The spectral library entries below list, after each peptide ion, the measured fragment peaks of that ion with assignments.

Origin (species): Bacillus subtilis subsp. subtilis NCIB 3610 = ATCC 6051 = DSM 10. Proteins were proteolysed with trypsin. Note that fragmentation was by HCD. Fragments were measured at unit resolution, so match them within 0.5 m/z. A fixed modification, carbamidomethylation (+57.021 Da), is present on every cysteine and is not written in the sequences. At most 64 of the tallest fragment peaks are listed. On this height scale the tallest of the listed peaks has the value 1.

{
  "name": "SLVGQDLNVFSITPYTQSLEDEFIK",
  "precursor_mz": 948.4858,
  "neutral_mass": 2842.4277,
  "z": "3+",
  "x": [201.16, 211.20, 233.18, 234.20, 240.16, 260.13, 261.11, 262.15, 278.20, 284.16, 292.20, 298.18, 300.18, 301.17, 317.31, 334.13, 355.18, 361.13, 362.21, 371.18, 372.14, 389.25, 390.26, 391.23, 409.16, 446.25, 447.22, 470.20, 486.23, 544.13, 545.21, 593.29, 594.39, 651.19, 692.38, 713.07, 721.51, 726.40, 735.74, 771.38, 780.31, 783.11, 786.11, 793.33, 794.71, 819.40, 827.16, 856.03, 872.80, 915.30, 926.47, 956.75, 978.51, 979.44, 980.49, 981.65, 1013.84, 1014.87, 1079.42, 1123.57, 1141.52, 1142.49, 1143.70, 1180.04],
  "h": [0.15, 0.14, 1.00, 0.18, 0.11, 0.07, 0.97, 0.21, 0.15, 0.07, 0.15, 0.18, 0.07, 0.10, 0.25, 0.12, 0.06, 0.13, 0.09, 0.15, 0.07, 0.83, 0.24, 0.14, 0.08, 0.15, 0.09, 0.08, 0.14, 0.37, 0.18, 0.20, 0.10, 0.07, 0.06, 0.06, 0.07, 0.08, 0.22, 0.11, 0.08, 0.07, 0.08, 0.08, 0.07, 0.08, 0.10, 0.23, 0.10, 0.07, 0.08, 0.87, 0.19, 0.14, 0.16, 0.07, 0.10, 0.16, 0.10, 0.38, 0.17, 0.27, 0.16, 0.14],
  "annotation": ["b2", "", "", "", "", "y2", "", "", "", "", "", "", "b3", "", "", "", "", "", "", "", "", "y3-H2O", "y3-H2O+i", "", "", "", "", "", "", "", "", "", "", "y5", "", "", "", "y12-H2O(2+)", "y12(2+)", "", "y6", "", "y13(2+)", "", "", "", "", "", "", "", "b9", "", "", "", "y8", "y8+i", "", "", "", "", "", "b11-H2O", "", "y20(2+)"]
}
Reliability: 98%

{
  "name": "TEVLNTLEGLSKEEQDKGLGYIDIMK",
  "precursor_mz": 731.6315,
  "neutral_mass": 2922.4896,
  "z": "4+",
  "x": [203.17, 213.22, 215.18, 216.11, 217.16, 228.17, 231.14, 232.08, 235.11, 245.15, 263.06, 275.17, 276.09, 278.19, 280.15, 308.10, 311.08, 327.18, 328.16, 329.16, 330.16, 331.09, 391.18, 392.20, 423.13, 475.15, 484.91, 558.24, 569.29, 619.25, 631.95, 651.17, 652.44, 675.54, 714.28, 715.34, 718.74, 755.28, 756.23, 789.98, 821.95, 828.11, 839.31, 840.24, 859.93, 865.80, 872.39, 893.25, 898.80, 927.68, 932.95, 943.71, 967.41, 968.39, 969.59, 985.26, 1009.48, 1012.75, 1013.71, 1077.37, 1078.33, 1115.63, 1133.89, 1134.77],
  "h": [0.66, 0.17, 0.11, 0.11, 0.11, 0.14, 1.00, 0.15, 0.17, 0.13, 0.10, 0.09, 0.16, 0.14, 0.09, 0.21, 0.12, 0.09, 0.09, 0.15, 0.29, 0.09, 0.16, 0.09, 0.20, 0.09, 0.11, 0.11, 0.13, 0.10, 0.09, 0.13, 0.12, 0.14, 0.16, 0.14, 0.09, 0.11, 0.13, 0.12, 0.13, 0.34, 0.11, 0.09, 0.12, 0.41, 0.11, 0.09, 0.40, 0.21, 0.19, 0.15, 0.34, 0.31, 0.13, 0.09, 0.13, 0.32, 0.15, 0.24, 0.12, 0.13, 0.12, 0.10],
  "annotation": ["a2", "", "", "", "", "", "b2", "", "", "", "", "", "", "y2", "", "", "", "", "", "", "b3", "", "y3", "", "", "", "", "", "", "y5", "", "", "", "", "", "", "", "y13(2+)", "", "y21(3+)", "", "", "y7", "", "", "y23(3+)", "", "", "y24(3+)", "y16(2+)", "", "", "", "", "", "", "y9", "y18(2+)", "", "y19(2+)", "", "", "y20(2+)", ""]
}
Reliability: 99%

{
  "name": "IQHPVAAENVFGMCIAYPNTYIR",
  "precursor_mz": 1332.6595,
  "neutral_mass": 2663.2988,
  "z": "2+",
  "x": [225.12, 235.20, 236.04, 242.18, 266.00, 268.08, 288.31, 294.16, 295.20, 316.22, 334.21, 335.18, 339.20, 344.16, 359.10, 361.17, 362.14, 379.19, 380.27, 381.28, 391.12, 405.16, 451.15, 468.27, 476.17, 485.15, 547.23, 552.22, 557.16, 558.18, 565.30, 575.22, 576.17, 582.20, 583.07, 605.12, 618.20, 646.25, 647.17, 681.21, 682.36, 689.19, 717.29, 718.32, 719.37, 746.17, 763.27, 764.31, 765.38, 818.38, 846.38, 847.38, 926.40, 927.47, 960.42, 961.41, 997.49, 998.67, 1059.49, 1060.51, 1110.68, 1111.66, 1135.29, 1144.17],
  "h": [0.02, 0.14, 0.02, 0.04, 0.03, 0.04, 0.04, 0.09, 0.02, 0.07, 0.10, 0.06, 0.04, 0.04, 0.02, 0.14, 0.05, 1.00, 0.18, 0.03, 0.04, 0.05, 0.05, 0.05, 0.07, 0.02, 0.03, 0.03, 0.03, 0.03, 0.02, 0.12, 0.06, 0.04, 0.02, 0.03, 0.03, 0.16, 0.05, 0.05, 0.03, 0.02, 0.10, 0.04, 0.02, 0.03, 0.53, 0.26, 0.03, 0.05, 0.08, 0.03, 0.17, 0.13, 0.07, 0.06, 0.13, 0.12, 0.12, 0.07, 0.03, 0.03, 0.02, 0.11],
  "annotation": ["b2-NH3", "", "", "b2", "", "", "", "", "", "", "", "", "", "", "", "b3-H2O", "", "b3", "b3+i", "", "", "", "y3", "", "b4", "", "a5", "y4", "b5-H2O", "", "", "b5", "b5+i", "", "", "", "", "b6", "b6+i", "", "", "", "b7", "b7+i", "", "", "y6", "y6+i", "", "a8", "b8", "b8+i", "y7", "", "b9", "", "y8", "", "b10", "b10+i", "", "", "", ""]
}
Reliability: 99%

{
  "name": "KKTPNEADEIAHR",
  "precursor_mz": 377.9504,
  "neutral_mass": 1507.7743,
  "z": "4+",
  "x": [203.07, 209.25, 212.11, 217.26, 229.05, 230.21, 231.12, 240.11, 242.20, 245.08, 249.07, 258.19, 276.07, 277.22, 290.19, 295.12, 298.27, 304.21, 307.05, 310.50, 312.19, 313.09, 318.79, 320.58, 322.52, 323.31, 324.14, 327.01, 341.20, 342.20, 343.34, 351.09, 355.08, 360.83, 366.20, 368.32, 369.41, 370.77, 373.97, 383.12, 384.14, 385.13, 387.20, 406.22, 410.27, 425.66, 427.17, 434.26, 436.98, 442.45, 443.24, 445.31, 461.70, 476.25, 496.20, 497.12, 498.19, 498.91, 501.26, 509.83, 527.15, 553.22, 625.17, 626.31],
  "h": [0.11, 0.08, 0.09, 0.09, 0.07, 0.09, 0.13, 0.22, 0.08, 0.15, 0.21, 0.08, 0.15, 0.10, 0.09, 0.08, 0.11, 0.15, 0.09, 0.07, 0.34, 0.12, 0.13, 0.10, 0.19, 0.11, 0.09, 0.07, 0.20, 0.10, 0.09, 0.11, 0.08, 0.11, 0.10, 0.09, 0.26, 0.17, 0.08, 1.00, 0.21, 0.07, 0.09, 0.12, 0.10, 0.13, 0.07, 0.28, 0.08, 0.09, 0.07, 0.09, 0.08, 0.07, 0.25, 0.11, 0.10, 0.08, 0.08, 0.09, 0.10, 0.10, 0.09, 0.08],
  "annotation": ["", "", "", "", "a2", "", "", "", "", "", "", "", "", "", "", "", "", "", "", "", "y2", "", "", "", "", "", "", "", "", "", "", "", "", "", "", "", "", "y6(2+)", "", "y3", "y3+i", "", "", "y7(2+)", "", "", "", "", "", "", "", "", "y8-H2O(2+)", "", "y4", "y4+i", "", "", "", "", "", "", "y5", ""]
}
Reliability: 99%

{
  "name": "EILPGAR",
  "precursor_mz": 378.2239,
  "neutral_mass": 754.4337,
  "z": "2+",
  "x": [200.68, 208.92, 211.16, 212.15, 214.51, 215.14, 216.06, 225.18, 226.11, 227.20, 228.21, 229.11, 241.11, 243.13, 244.11, 246.12, 257.31, 259.10, 261.10, 268.03, 271.08, 286.14, 288.20, 289.17, 294.11, 297.09, 298.18, 303.23, 304.19, 307.17, 320.16, 325.25, 332.15, 337.22, 338.13, 340.11, 343.12, 356.47, 358.09, 367.18, 368.20, 382.21, 383.17, 384.07, 385.16, 386.15, 400.26, 401.26, 432.21, 455.20, 479.16, 495.18, 496.18, 497.11, 512.17, 513.23, 514.20, 515.08, 555.10, 586.15, 625.23, 626.47, 642.63, 643.26],
  "h": [0.37, 0.04, 0.03, 0.02, 0.03, 0.72, 0.04, 0.04, 0.06, 0.03, 0.02, 0.02, 0.02, 0.35, 0.11, 0.02, 0.03, 0.02, 0.03, 0.02, 0.05, 0.03, 0.04, 0.02, 0.02, 0.02, 0.02, 0.18, 0.02, 0.02, 0.02, 0.02, 0.03, 0.03, 0.04, 0.03, 0.02, 0.03, 0.03, 0.03, 0.11, 0.02, 0.10, 0.02, 0.59, 0.02, 1.00, 0.10, 0.02, 0.08, 0.02, 0.03, 0.21, 0.03, 0.02, 0.28, 0.59, 0.03, 0.02, 0.05, 0.11, 0.03, 0.03, 0.51],
  "annotation": ["y4(2+)", "", "", "", "", "a2", "", "b2-H2O", "", "", "", "", "", "b2", "", "y2", "", "", "", "", "", "", "", "", "", "", "", "y3", "", "", "", "", "", "", "b3-H2O", "", "", "", "", "", "", "", "y4-NH3", "y4-NH3+i", "", "", "y4", "y4+i", "", "", "", "", "y5-NH3", "y5-NH3+i", "", "y5", "", "", "", "", "", "", "", ""]
}
Reliability: 99%